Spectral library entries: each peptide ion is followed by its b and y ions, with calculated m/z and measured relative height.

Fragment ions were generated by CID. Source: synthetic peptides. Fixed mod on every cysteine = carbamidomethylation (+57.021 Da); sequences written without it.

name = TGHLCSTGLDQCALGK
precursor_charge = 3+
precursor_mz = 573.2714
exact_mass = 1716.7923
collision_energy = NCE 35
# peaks
peak 204.1343 42 <y2>
peak 205.1133 4 <b4 2+>
peak 274.6467 2 <y5 2+>
peak 285.1287 3 <b5 2+>
peak 296.1353 2 <b3>
peak 317.2183 27 <y3>
peak 328.6447 1 <b6 2+>
peak 338.6760 12 <y6 2+>
peak 379.1685 12 <b7 2+>
peak 388.2554 25 <y4>
peak 396.1895 45 <y7 2+>
peak 407.6793 6 <b8 2+>
peak 409.2194 10 <b4>
peak 452.7315 14 <y8 2+>
peak 464.2213 74 <b9 2+>
peak 481.2422 51 <y9 2+>
peak 521.7347 71 <b10 2+>
peak 531.7661 13 <y10 2+>
peak 548.2861 36 <y5>
peak 575.2820 1 <y11 2+>
peak 585.7640 11 <b11 2+>
peak 655.2974 2 <y12 2+>
peak 656.2820 15 <b6>
peak 665.7794 10 <b12 2+>
peak 676.3447 41 <y6>
peak 701.2979 45 <b13 2+>
peak 757.8400 100 <b14 2+>
peak 780.3689 3 <y14 2+>
peak 786.3507 32 <b15 2+>
peak 791.3716 99 <y7>
peak 808.8796 1 <y15 2+>
peak 814.3512 26 <b8>
peak 904.4557 11 <y8>
peak 927.4353 22 <b9>
peak 961.4772 13 <y9>
peak 1042.4623 3 <b10>
peak 1062.5248 1 <y10>
peak 1170.5208 1 <b11>
peak 1401.5885 1 <b13>

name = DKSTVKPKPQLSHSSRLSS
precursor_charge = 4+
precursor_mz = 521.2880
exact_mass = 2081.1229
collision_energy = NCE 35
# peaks
peak 166.0842 4 <b3 2+>
peak 193.0819 1 <y2>
peak 244.1292 19 <b2>
peak 266.1423 2 <b5 2+>
peak 275.1532 1 <y5 2+>
peak 287.4789 4 <y8 3+>
peak 295.5115 3 <b8 3+>
peak 306.1660 1 <y3>
peak 318.6692 2 <y6 2+>
peak 327.8624 1 <b9 3+>
peak 330.1898 1 <b6 2+>
peak 331.1612 7 <b3>
peak 367.8597 1 <y10 3+>
peak 370.5486 2 <b10 3+>
peak 378.7162 7 <b7 2+>
peak 387.1987 30 <y7 2+>
peak 400.2107 13 <y11 3+>
peak 408.2433 3 <b11 3+>
peak 430.7147 31 <y8 2+>
peak 432.2089 4 <b4>
peak 437.2540 6 <b12 3+>
peak 442.7636 9 <b8 2+>
peak 442.9090 9 <y12 3+>
peak 462.2671 21 <y4>
peak 475.2599 27 <y13 3+>
peak 482.9403 40 <b13 3+>
peak 487.2567 13 <y9 2+>
peak 491.2900 40 <b9 2+>
peak 531.2773 18 <b5>
peak 540.9617 7 <b15 3+>
peak 549.2991 28 <y5>
peak 550.9810 27 <y15 3+>
peak 551.2860 27 <y10 2+>
peak 555.3193 9 <b10 2+>
peak 584.6636 100 <y16 3+>
peak 599.8124 68 <y11 2+>
peak 630.6901 14 <b17 3+>
peak 636.3311 85 <y6>
peak 655.3774 23 <b12 2+>
peak 656.3726 11 <y18 3+>
peak 659.3723 53 <b6>
peak 659.7007 53 <b18 3+>
peak 663.8599 15 <y12 2+>
peak 712.3862 100 <y13 2+>
peak 723.9068 7 <b13 2+>
peak 756.4250 3 <b7>
peak 767.4229 3 <b14 2+>
peak 773.3900 20 <y7>
peak 776.4337 16 <y14 2+>
peak 810.9388 1 <b15 2+>
peak 825.9680 4 <y15 2+>
peak 860.4221 10 <y8>
peak 876.4918 1 <y16 2+>
peak 884.5200 1 <b8>
peak 920.0078 1 <y17 2+>
peak 973.5061 3 <y9>
peak 981.5728 1 <b9>
peak 1101.5647 1 <y10>
peak 1198.6174 4 <y11>
peak 1309.7474 1 <b12>

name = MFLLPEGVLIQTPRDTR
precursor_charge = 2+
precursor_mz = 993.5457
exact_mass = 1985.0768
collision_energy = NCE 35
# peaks
peak 276.1666 2 <y2>
peak 279.1162 1 <b2>
peak 391.1936 1 <y3>
peak 392.2002 8 <b3>
peak 493.7725 1 <y8 2+>
peak 505.2843 1 <b4>
peak 547.2947 1 <y4>
peak 550.3146 1 <y9 2+>
peak 602.3371 1 <b5>
peak 628.3595 13 <y11 2+>
peak 644.3475 3 <y5>
peak 731.3796 1 <b6>
peak 741.4072 10 <y13 2+>
peak 745.3951 3 <y6>
peak 788.4011 2 <b7>
peak 797.9492 4 <y14 2+>
peak 798.4525 1 <b14 2+>
peak 854.4912 4 <y15 2+>
peak 873.4537 3 <y7>
peak 887.4695 3 <b8>
peak 928.0255 2 <y16 2+>
peak 986.5378 2 <y8>
peak 1000.5536 1 <b9>
peak 1099.6218 4 <y9>
peak 1113.6377 2 <b10>
peak 1198.6902 1 <y10>
peak 1241.6963 2 <b11>
peak 1255.7117 5 <y11>
peak 1342.7439 2 <b12>
peak 1384.7543 1 <y12>
peak 1439.7966 2 <b13>
peak 1481.8070 12 <y13>
peak 1594.8911 1 <y14>
peak 1595.8978 3 <b14>
peak 1707.9752 1 <y15>
peak 1710.9247 100 <b15>
peak 1811.9724 3 <b16>

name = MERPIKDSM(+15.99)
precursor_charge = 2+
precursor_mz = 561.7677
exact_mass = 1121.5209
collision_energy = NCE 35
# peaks
peak 166.0532 13 <y1>
peak 248.6072 1 <y4 2+>
peak 253.0853 44 <y2>
peak 257.6258 1 <b4 2+>
peak 261.0904 10 <b2>
peak 305.1493 1 <y5 2+>
peak 314.1678 4 <b5 2+>
peak 353.6756 1 <y6 2+>
peak 368.1122 11 <y3>
peak 378.2153 6 <b6 2+>
peak 417.1915 72 <b3>
peak 431.7262 100 <y7 2+>
peak 435.7287 47 <b7 2+>
peak 479.2448 62 <b8 2+>
peak 496.2072 49 <y4>
peak 496.2475 49 <y8 2+>
peak 609.2913 3 <y5>
peak 627.3283 58 <b5>
peak 706.3440 58 <y6>
peak 755.4233 93 <b6>
peak 862.4451 9 <y7>
peak 870.4502 85 <b7>
peak 957.4822 24 <b8>
peak 991.4877 4 <y8>

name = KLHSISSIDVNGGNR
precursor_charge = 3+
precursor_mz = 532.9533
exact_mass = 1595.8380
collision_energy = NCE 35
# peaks
peak 175.1190 11 <y1>
peak 190.1263 1 <b3 2+>
peak 202.1060 1 <y4 2+>
peak 233.6423 2 <b4 2+>
peak 242.1863 10 <b2>
peak 259.1275 2 <y5 2+>
peak 289.1619 10 <y2>
peak 290.1843 1 <b5 2+>
peak 366.1752 10 <y7 2+>
peak 377.2163 2 <b7 2+>
peak 379.2452 1 <b3>
peak 403.2048 5 <y4>
peak 433.7584 25 <b8 2+>
peak 466.2332 14 <y9 2+>
peak 466.2773 14 <b4>
peak 491.2718 10 <b9 2+>
peak 517.2477 20 <y5>
peak 566.2913 3 <y11 2+>
peak 579.3613 4 <b5>
peak 597.8275 2 <b11 2+>
peak 616.3162 2 <y6>
peak 626.3383 5 <b12 2+>
peak 654.8489 7 <b13 2+>
peak 666.3933 7 <b6>
peak 678.3367 100 <y13 2+>
peak 711.8704 7 <b14 2+>
peak 731.3431 17 <y7>
peak 734.8788 61 <y14 2+>
peak 753.4254 3 <b7>
peak 844.4272 2 <y8>
peak 866.5094 4 <b8>
peak 981.5364 1 <b9>
peak 1131.5753 1 <y11>
peak 1194.6477 1 <b11>
peak 1251.6692 1 <b12>

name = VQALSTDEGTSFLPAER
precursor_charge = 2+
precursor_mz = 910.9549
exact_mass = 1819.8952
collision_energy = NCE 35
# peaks
peak 299.1714 5 <b3>
peak 304.1616 1 <y2>
peak 375.1987 1 <y3>
peak 412.2554 5 <b4>
peak 460.7455 1 <y8 2+>
peak 472.2514 100 <y4>
peak 489.2562 1 <y9 2+>
peak 499.2875 1 <b5>
peak 585.3355 30 <y5>
peak 600.3351 1 <b6>
peak 611.2910 1 <y11 2+>
peak 661.8148 1 <y12 2+>
peak 705.3308 1 <y13 2+>
peak 715.3621 6 <b7>
peak 732.4039 14 <y6>
peak 761.8728 2 <y14 2+>
peak 797.3914 7 <y15 2+>
peak 819.4359 22 <y7>
peak 844.4047 8 <b8>
peak 861.4207 2 <y16 2+>
peak 920.4836 8 <y8>
peak 977.5051 21 <y9>
peak 1002.4738 8 <b10>
peak 1089.5059 4 <b11>
peak 1106.5476 15 <y10>
peak 1221.5746 15 <y11>
peak 1236.5742 13 <b12>
peak 1322.6223 14 <y12>
peak 1349.6583 52 <b13>
peak 1409.6543 28 <y13>
peak 1446.7111 1 <b14>
peak 1517.7482 2 <b15>
peak 1522.7384 6 <y14>
peak 1593.7755 10 <y15>
peak 1646.7908 3 <b16>

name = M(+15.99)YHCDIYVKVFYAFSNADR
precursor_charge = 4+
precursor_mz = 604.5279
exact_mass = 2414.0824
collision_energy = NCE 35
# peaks
peak 175.1190 5 <y1>
peak 181.0951 1 <y3 2+>
peak 238.1166 2 <y4 2+>
peak 281.6326 21 <y5 2+>
peak 290.1459 7 <y2>
peak 311.1060 4 <b2>
peak 355.1668 26 <y6 2+>
peak 361.1830 24 <y3>
peak 362.1149 6 <b5 2+>
peak 409.5159 5 <b9 3+>
peak 418.6569 14 <b6 2+>
peak 442.5388 9 <b10 3+>
peak 448.1649 9 <b3>
peak 472.2170 12 <y8 2+>
peak 472.9138 11 <y12 3+>
peak 475.2259 52 <y4>
peak 491.5616 14 <b11 3+>
peak 500.1886 20 <b7 2+>
peak 545.7513 24 <y9 2+>
peak 549.7228 13 <b8 2+>
peak 562.2579 100 <y5>
peak 564.9630 13 <y14 3+>
peak 569.5950 41 <b13 3+>
peak 613.7703 5 <b9 2+>
peak 618.6179 30 <b14 3+>
peak 659.3329 15 <y11 2+>
peak 663.3045 18 <b10 2+>
peak 685.6428 16 <b16 3+>
peak 702.3351 12 <y17 3+>
peak 708.8671 38 <y12 2+>
peak 709.3218 53 <b17 3+>
peak 709.3264 53 <y6>
peak 723.2225 21 <b5>
peak 736.8387 24 <b11 2+>
peak 747.6642 5 <b18 3+>
peak 756.6896 13 <y18 3+>
peak 780.3635 20 <y7>
peak 790.3988 16 <y13 2+>
peak 818.3704 41 <b12 2+>
peak 836.3066 16 <b6>
peak 846.9409 5 <y14 2+>
peak 904.4543 3 <y15 2+>
peak 927.4231 55 <b14 2+>
peak 970.9391 4 <b15 2+>
peak 999.3699 7 <b7>
peak 1063.4791 7 <b17 2+>
peak 1098.4384 20 <b8>
peak 1120.9927 1 <b18 2+>
peak 1134.5308 1 <y18 2+>

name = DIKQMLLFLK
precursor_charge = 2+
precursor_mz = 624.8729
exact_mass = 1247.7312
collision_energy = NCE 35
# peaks
peak 229.1183 3 <b2>
peak 260.1969 67 <y2>
peak 317.2203 1 <y5 2+>
peak 357.2133 4 <b3>
peak 365.2018 10 <b6 2+>
peak 407.2653 11 <y3>
peak 421.7439 2 <b7 2+>
peak 485.2718 10 <b4>
peak 495.2781 7 <b8 2+>
peak 510.8174 85 <y8 2+>
peak 520.3494 12 <y4>
peak 551.8201 7 <b9 2+>
peak 567.3594 100 <y9 2+>
peak 616.3123 54 <b5>
peak 633.4334 7 <y5>
peak 729.3964 6 <b6>
peak 764.4739 28 <y6>
peak 842.4804 9 <b7>
peak 892.5325 48 <y7>
peak 989.5488 8 <b8>
peak 1020.6274 12 <y8>
peak 1102.6329 9 <b9>
peak 1133.7115 1 <y9>

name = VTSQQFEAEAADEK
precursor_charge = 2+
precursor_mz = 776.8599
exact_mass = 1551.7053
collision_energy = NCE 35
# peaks
peak 276.1554 13 <y2>
peak 288.1554 1 <b3>
peak 367.1718 1 <y7 2+>
peak 391.1823 30 <y3>
peak 416.2140 5 <b4>
peak 431.6931 1 <y8 2+>
peak 462.2195 31 <y4>
peak 505.2273 1 <y9 2+>
peak 533.2566 51 <y5>
peak 544.2725 18 <b5>
peak 569.2566 6 <y10 2+>
peak 633.2858 7 <y11 2+>
peak 662.2991 37 <y6>
peak 676.8019 85 <y12 2+>
peak 691.3409 24 <b6>
peak 727.3257 21 <y13 2+>
peak 733.3363 55 <y7>
peak 820.3835 13 <b7>
peak 862.3788 69 <y8>
peak 891.4207 15 <b8>
peak 1009.4473 100 <y9>
peak 1020.4633 26 <b9>
peak 1091.5004 18 <b10>
peak 1137.5059 52 <y10>
peak 1162.5375 30 <b11>
peak 1265.5645 10 <y11>
peak 1277.5645 20 <b12>
peak 1352.5964 30 <y12>
peak 1406.6071 12 <b13>
peak 1453.6442 1 <y13>

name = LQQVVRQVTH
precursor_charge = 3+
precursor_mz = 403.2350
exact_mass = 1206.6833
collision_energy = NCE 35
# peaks
peak 129.0659 1 <y2 2+>
peak 156.0768 4 <y1>
peak 242.1499 14 <b2>
peak 257.1244 1 <y2>
peak 320.6799 2 <y5 2+>
peak 356.1928 1 <y3>
peak 362.7269 2 <b6 2+>
peak 370.2085 6 <b3>
peak 370.2141 6 <y6 2+>
peak 419.7483 6 <y7 2+>
peak 426.7561 1 <b7 2+>
peak 469.2769 1 <b4>
peak 476.2903 5 <b8 2+>
peak 483.7776 100 <y8 2+>
peak 484.2514 100 <y4>
peak 526.8142 3 <b9 2+>
peak 547.8069 14 <y9 2+>
peak 568.3453 1 <b5>
peak 640.3525 1 <y5>
peak 724.4464 1 <b6>
peak 739.4210 1 <y6>
peak 838.4894 1 <y7>
peak 852.5050 1 <b7>
peak 951.5734 1 <b8>